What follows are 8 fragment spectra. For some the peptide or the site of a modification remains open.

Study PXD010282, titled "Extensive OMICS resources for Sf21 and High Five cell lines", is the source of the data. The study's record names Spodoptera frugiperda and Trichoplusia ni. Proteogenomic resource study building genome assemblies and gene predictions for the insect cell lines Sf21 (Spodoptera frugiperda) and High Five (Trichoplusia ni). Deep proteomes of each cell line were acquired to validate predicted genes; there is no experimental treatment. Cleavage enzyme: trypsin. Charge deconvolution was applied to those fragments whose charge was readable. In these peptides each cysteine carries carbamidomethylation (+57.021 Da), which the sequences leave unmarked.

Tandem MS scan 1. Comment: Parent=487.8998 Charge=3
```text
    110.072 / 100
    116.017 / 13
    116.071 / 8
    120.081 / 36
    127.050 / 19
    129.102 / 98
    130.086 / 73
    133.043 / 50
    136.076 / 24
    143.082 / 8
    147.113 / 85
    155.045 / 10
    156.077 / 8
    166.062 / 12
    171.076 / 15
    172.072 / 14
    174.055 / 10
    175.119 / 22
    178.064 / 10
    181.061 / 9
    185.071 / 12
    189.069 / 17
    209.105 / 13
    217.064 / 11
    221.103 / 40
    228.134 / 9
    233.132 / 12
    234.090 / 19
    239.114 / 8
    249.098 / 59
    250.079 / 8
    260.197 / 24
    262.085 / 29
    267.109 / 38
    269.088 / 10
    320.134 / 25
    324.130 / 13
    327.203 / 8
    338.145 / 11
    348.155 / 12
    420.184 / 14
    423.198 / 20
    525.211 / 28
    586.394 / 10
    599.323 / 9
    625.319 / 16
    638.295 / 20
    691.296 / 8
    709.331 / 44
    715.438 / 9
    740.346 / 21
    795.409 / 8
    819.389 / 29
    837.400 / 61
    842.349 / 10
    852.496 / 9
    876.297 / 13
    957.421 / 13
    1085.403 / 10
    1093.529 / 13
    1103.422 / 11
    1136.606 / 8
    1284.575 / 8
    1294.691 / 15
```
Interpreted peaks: 147.113 is y1 +K, 260.197 is y2 +I, 586.394 is y5 +INV, 715.438 is y6 +E, 852.496 is y7 +H, 262.085 is b2 +CT, 876.297 is b7, 1103.422 is b9 +IN, 129.102 is y1-H2O, 130.086 is y1-NH3, 1136.606 is y10-CH4SO, 1085.403 is b9-H2O, 133.043 is a1, 234.090 is a2, 327.203 is internal INV, 110.072 is immonium H
Interpretation: CTM[+15.9949]SNHEINVIK [99%]
Elemental formula: C59H100N18O21S2 | Mass error: +1.6 ppm | Bonds covered: 7 of 11 | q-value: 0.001 | Order taken from the database: C1-T2, M3-N5, I8-N9

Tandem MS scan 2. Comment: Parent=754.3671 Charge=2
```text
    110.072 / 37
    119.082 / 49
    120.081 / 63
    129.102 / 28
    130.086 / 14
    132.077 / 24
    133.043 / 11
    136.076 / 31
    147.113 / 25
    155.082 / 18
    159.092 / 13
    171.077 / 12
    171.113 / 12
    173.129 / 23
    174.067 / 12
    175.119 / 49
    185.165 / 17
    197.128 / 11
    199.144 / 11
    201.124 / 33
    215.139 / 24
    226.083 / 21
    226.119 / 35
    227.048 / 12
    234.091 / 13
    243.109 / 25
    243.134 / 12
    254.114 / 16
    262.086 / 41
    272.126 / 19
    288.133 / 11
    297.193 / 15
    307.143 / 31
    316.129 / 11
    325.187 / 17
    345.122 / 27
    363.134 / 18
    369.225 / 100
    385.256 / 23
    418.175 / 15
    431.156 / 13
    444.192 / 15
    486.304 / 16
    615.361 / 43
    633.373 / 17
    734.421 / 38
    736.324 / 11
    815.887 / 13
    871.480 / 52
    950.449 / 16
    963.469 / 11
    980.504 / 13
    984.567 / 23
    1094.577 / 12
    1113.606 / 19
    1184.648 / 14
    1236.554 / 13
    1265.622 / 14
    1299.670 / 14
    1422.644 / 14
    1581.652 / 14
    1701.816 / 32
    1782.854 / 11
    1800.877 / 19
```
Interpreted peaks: 147.113 is y1 +K, 950.449 is y7, 1265.622 is y10 +TTI, 243.109 is b2 +NQ, 129.102 is y1-H2O, 130.086 is y1-NH3, 226.083 is b2-NH3, 159.092 is immonium W
Interpretation: NQTTIEDW[+31.9898]IVEK [20%]; else VVCKFFQAGYCK picked at isotope +1 [5%]
More than one peptide fits the precursor and some of the fragments.

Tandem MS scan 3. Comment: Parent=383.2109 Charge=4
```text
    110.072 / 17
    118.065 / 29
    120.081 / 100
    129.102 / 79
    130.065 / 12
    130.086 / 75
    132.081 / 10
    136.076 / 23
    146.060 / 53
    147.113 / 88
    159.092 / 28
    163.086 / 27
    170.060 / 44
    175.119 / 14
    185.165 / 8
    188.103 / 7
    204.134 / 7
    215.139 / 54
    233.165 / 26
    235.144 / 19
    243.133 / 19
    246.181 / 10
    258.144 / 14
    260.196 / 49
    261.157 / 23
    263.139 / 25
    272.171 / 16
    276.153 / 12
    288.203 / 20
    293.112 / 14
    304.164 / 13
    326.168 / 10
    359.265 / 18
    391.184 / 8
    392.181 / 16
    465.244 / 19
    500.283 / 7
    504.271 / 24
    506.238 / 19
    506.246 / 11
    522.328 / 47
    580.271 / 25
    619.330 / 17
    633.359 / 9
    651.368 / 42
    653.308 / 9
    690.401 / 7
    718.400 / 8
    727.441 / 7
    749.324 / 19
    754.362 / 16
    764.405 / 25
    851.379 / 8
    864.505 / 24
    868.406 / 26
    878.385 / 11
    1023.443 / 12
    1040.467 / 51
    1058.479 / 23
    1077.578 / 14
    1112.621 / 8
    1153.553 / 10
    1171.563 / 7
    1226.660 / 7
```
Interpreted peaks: 147.113 is y1 +K, 246.181 is y2 +V, 359.265 is y3 +L, 727.441 is y6 +RPD, 864.505 is y7 +H, 1112.621 is y9 +TF, 1226.660 is y10 +N, 304.164 is b2 +LW[+3.9949], 1171.563 is b9, 129.102 is y1-H2O, 130.086 is y1-NH3, 1153.553 is b9-H2O, 326.168 is internal PDL, 506.246 is internal HRPD, 110.072 is immonium H, 120.081 is immonium F, 159.092 is immonium W
Interpretation: LW[+3.9949]NTFHRPDLVK [90%]
Elemental formula: C71H108N20O18 | Mass error: -0.4 ppm | Bonds covered: 7 of 11 | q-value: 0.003 | Order taken from the database: L1-W2, T4-F5, R7-D9

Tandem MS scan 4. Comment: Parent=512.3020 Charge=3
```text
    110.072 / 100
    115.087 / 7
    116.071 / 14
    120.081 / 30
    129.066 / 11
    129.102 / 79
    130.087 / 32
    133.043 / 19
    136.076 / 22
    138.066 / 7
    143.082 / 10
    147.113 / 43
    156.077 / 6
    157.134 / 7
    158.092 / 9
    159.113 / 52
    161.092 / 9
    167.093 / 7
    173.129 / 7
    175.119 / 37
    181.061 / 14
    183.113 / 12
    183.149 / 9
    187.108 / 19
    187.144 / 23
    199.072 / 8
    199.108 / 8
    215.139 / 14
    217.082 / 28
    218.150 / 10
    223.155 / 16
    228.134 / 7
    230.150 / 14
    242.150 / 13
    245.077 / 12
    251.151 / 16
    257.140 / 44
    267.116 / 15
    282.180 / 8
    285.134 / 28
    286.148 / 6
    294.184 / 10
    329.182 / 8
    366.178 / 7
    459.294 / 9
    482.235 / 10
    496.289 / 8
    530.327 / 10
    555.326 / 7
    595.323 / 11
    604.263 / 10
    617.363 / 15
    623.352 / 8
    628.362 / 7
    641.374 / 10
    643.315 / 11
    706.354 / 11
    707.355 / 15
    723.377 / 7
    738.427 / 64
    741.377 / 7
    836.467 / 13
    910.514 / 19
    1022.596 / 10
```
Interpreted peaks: 147.113 is y1 +K, 218.150 is y2 +A, 143.082 is b2 +AA, 129.102 is y1-H2O, 130.087 is y1-NH3, 623.352 is b7-H2O, 115.087 is a2
Interpretation: AATTPAKPP[+15.9949]VKAAPAK [10%]; else AATTPAKP[+15.9949]PVKAAPAK [10%]; else AATTPAKPPVKAAP[+15.9949]AK [10%]; else AATTP[+15.9949]AKPPVKAAPAK [5%]
Positional isomers that this scan does not fully resolve.

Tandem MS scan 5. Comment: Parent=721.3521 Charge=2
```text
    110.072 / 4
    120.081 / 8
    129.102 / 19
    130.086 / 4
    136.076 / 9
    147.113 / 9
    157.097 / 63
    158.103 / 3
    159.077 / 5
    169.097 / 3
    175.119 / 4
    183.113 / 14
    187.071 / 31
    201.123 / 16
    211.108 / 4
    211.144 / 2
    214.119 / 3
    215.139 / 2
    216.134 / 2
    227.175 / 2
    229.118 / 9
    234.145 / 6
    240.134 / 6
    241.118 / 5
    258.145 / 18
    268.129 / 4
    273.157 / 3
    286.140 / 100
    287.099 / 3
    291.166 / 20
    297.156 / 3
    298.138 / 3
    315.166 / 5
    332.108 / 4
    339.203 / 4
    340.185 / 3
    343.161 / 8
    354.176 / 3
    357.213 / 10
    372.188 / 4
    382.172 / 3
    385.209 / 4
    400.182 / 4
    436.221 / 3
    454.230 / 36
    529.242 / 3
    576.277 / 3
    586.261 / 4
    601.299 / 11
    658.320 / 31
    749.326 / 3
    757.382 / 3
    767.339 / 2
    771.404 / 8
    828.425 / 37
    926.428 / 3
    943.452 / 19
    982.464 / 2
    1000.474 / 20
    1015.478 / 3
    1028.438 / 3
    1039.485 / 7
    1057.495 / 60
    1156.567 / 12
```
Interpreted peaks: 147.113 is y1 +K, 234.145 is y2 +S, 291.166 is y3 +G, 454.230 is y4 +Y, 601.299 is y5 +F, 658.320 is y6 +G, 771.404 is y7 +L, 828.425 is y8 +G, 943.452 is y9 +N[+0.9840], 1000.474 is y10 +G, 1057.495 is y11 +G, 1156.567 is y12 +V, 157.097 is b2 +VG, 286.140 is b3 +E, 385.209 is b4 +V, 130.086 is y1-NH3, 216.134 is y2-H2O, 273.157 is y3-H2O, 436.221 is y4-H2O, 926.428 is y9-NH3, 982.464 is y10-H2O, 1039.485 is y11-H2O, 268.129 is b3-H2O, 129.102 is a2, 258.145 is a3, 357.213 is a4, 159.077 is internal GE-CO, 187.071 is internal GE, 201.123 is internal EV-CO, 211.108 is internal EV-H2O, 214.119 is internal VGG, 229.118 is internal EV, 287.099 is internal GGN[+0.9840]G, 343.161 is internal GEVG, 120.081 is immonium F, 136.076 is immonium Y, 158.103 is b2 13C
Interpretation: VGEVGGN[+0.9840]GLGFYGSK [99%]
Elemental formula: C64H96N16O22 | Mass error: +0.8 ppm | Bonds covered: 13 of 14 | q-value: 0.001 | Order taken from the database: V1-G2

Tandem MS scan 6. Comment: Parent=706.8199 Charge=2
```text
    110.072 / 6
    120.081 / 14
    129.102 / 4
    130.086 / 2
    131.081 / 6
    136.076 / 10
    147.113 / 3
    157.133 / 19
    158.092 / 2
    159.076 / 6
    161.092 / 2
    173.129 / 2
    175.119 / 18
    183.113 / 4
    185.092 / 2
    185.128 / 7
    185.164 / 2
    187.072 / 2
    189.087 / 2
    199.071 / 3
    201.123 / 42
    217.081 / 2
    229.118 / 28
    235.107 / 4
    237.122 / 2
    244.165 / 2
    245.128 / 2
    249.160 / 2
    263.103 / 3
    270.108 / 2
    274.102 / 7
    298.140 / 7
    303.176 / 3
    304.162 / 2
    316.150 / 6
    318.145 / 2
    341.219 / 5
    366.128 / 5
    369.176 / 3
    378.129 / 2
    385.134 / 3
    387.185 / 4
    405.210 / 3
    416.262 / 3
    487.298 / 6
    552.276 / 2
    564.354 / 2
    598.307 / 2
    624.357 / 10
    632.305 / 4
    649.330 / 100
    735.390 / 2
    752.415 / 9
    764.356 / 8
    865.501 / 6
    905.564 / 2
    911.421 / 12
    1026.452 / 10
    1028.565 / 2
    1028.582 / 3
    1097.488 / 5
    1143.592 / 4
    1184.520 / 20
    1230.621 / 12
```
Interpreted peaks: 175.119 is y1 +R, 304.162 is y2 +E, 405.210 is y3 +T, 552.276 is y4 +F, 649.330 is y5 +P, 764.356 is y6 +D, 911.421 is y7 +F, 1026.452 is y8 +D, 1097.488 is y9 +A, 1184.520 is y10 +S, 229.118 is b2 +VE, 316.150 is b3 +S, 387.185 is b4 +A, 158.092 is y1-NH3, 632.305 is y5-NH3, 298.140 is b3-H2O, 369.176 is b4-H2O, 201.123 is a2, 131.081 is internal SA-CO, 159.076 is internal SA, 187.072 is internal AD, 189.087 is internal ES-CO, 199.071 is internal ES-H2O, 217.081 is internal ES, 235.107 is internal DF-CO, 245.128 is internal PF, 263.103 is internal DF, 274.102 is internal SAD, 378.129 is internal DFD, 120.081 is immonium F
Interpretation: VESADFDPFTER [99%]
Elemental formula: C62H89N15O23 | Mass error: -0.2 ppm | Bonds covered: 10 of 11 | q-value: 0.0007 | Order taken from the database: V1-E2

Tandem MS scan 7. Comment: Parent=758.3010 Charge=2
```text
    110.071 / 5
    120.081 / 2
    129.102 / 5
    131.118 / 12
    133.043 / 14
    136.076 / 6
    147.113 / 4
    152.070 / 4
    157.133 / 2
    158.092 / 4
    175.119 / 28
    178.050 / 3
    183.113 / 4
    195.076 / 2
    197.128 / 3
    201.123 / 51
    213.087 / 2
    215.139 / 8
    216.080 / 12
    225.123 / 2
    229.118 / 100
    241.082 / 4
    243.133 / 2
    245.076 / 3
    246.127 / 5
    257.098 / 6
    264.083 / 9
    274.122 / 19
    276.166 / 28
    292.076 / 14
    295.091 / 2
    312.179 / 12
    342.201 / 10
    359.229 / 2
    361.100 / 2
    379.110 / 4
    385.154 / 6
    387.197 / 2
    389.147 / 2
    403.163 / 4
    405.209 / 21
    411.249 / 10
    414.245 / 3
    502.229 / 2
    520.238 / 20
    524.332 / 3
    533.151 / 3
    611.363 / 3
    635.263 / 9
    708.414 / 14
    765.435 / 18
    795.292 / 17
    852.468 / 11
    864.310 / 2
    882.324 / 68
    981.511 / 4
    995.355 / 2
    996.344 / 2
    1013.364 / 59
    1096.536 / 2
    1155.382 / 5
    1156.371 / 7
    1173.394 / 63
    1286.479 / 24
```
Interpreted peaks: 175.119 is y1 +R, 276.166 is y2 +T, 405.209 is y3 +E, 520.238 is y4 +D, 635.263 is y5 +D, 795.292 is y6 +C, 882.324 is y7 +S, 1013.364 is y8 +M, 1173.394 is y9 +C, 1286.479 is y10 +I, 229.118 is b2 +VE, 342.201 is b3 +I, 502.229 is b4 +C, 995.355 is b8, 158.092 is y1-NH3, 387.197 is y3-H2O, 389.147 is y6-H2O 2+, 864.310 is y7-H2O, 996.344 is y8-NH3, 1155.382 is y9-H2O, 1156.371 is y9-NH3, 201.123 is a2, 215.139 is internal EI-CO, 225.123 is internal EI-H2O, 243.133 is internal EI, 245.076 is internal DE, 246.127 is internal IC-CO, 264.083 is internal CM-CO, 274.122 is internal IC, 292.076 is internal CM, 361.100 is internal CMS-H2O, 379.110 is internal CMS, 385.154 is internal EIC-H2O, 403.163 is internal EIC, 133.043 is immonium C(cam)
Interpretation: VEICMSCDDETR picked at isotope +1 [99%]
Elemental formula: C57H95N17O25S3 | Bonds covered: 10 of 11 | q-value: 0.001 | Order taken from the database: V1-E2

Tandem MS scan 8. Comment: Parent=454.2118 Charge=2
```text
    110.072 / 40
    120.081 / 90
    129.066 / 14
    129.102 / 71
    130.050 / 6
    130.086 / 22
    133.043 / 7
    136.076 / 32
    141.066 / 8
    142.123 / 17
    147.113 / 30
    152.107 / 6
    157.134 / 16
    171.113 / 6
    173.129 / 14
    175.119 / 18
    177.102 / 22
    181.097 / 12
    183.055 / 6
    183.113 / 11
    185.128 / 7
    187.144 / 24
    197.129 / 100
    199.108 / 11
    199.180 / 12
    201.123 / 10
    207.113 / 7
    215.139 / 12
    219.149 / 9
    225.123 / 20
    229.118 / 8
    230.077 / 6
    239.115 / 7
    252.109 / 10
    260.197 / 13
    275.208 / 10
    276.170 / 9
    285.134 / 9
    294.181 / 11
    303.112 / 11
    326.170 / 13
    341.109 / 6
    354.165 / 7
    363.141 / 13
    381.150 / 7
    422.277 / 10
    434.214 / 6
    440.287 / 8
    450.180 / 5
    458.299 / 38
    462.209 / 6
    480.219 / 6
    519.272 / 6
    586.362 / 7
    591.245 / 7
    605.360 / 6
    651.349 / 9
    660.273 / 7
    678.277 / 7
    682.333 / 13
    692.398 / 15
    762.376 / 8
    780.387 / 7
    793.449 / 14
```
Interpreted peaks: -
Interpretation: unidentified